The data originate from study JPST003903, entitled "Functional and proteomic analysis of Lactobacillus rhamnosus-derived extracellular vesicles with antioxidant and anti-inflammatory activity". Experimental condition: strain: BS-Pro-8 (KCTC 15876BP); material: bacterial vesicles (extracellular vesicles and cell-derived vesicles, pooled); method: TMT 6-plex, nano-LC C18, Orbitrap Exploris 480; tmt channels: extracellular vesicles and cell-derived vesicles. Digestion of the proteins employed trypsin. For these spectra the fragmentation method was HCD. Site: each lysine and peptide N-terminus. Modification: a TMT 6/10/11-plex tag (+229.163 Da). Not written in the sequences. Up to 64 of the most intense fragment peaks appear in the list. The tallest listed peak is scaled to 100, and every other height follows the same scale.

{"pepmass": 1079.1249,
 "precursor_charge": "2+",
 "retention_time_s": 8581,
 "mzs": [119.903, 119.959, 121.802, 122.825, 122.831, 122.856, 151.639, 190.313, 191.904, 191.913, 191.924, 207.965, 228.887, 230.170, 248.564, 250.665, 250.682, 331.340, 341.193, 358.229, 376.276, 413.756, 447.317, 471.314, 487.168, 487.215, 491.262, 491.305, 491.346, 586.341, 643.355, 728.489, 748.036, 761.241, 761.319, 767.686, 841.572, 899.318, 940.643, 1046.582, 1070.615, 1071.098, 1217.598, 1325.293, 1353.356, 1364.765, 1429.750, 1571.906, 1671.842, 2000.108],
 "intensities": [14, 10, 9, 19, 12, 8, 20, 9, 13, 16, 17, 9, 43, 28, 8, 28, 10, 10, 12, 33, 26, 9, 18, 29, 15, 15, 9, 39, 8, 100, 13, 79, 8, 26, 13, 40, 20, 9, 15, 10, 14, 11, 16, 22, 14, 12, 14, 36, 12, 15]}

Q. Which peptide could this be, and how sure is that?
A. {"QLN(deam)GGPASFDVLPAIAK": "near certain, 99%"}

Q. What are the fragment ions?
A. intact tag at 230.17 | b1 at 358.23 | y1 at 376.28 | y2 at 447.32 | b2 at 471.31 | b3 at 586.34 | b4 at 643.36 | y5 at 728.49 | y6 at 841.57 | y7 at 940.64 | precursor-NH3^2+ at 1070.62 | b10 at 1217.60 | b12 at 1429.75 | y14 at 1571.91

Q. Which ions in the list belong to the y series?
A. y1, y2, y5, y6, y7 and y14.